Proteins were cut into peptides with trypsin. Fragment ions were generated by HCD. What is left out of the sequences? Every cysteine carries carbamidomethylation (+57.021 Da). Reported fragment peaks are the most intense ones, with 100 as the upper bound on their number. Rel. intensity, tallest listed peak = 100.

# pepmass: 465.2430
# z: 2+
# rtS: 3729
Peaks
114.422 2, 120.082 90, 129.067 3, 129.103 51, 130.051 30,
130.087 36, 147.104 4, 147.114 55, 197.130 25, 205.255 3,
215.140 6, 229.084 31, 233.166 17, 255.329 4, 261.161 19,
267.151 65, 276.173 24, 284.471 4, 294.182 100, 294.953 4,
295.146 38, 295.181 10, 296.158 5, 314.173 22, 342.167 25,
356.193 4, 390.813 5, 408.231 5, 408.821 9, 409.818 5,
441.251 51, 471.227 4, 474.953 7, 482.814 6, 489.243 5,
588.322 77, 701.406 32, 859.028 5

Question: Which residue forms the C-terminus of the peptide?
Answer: It is lysine (K).

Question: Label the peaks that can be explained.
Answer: 147.114 [y1 +K], 294.182 [y2 +F], 441.251 [y3 +F], 588.322 [y4 +F], 701.406 [y5 +I], 229.084 [b2 +[+42.0106]-GE], 342.167 [b3 +I], 129.103 [y1-H2O], 130.087 [y1-NH3], 276.173 [y2-H2O], 471.227 [b4-H2O], 314.173 [a3], 233.166 [internal-IF-CO], 261.161 [internal-IF], 267.151 [internal-FF-CO], 295.146 [internal-FF], 408.231 [internal-IFF], 120.082 [Imm-F]

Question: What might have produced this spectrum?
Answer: [+42.0106]-GEIFFFK
Estimated probability: 98%
Lower-ranked matches: none found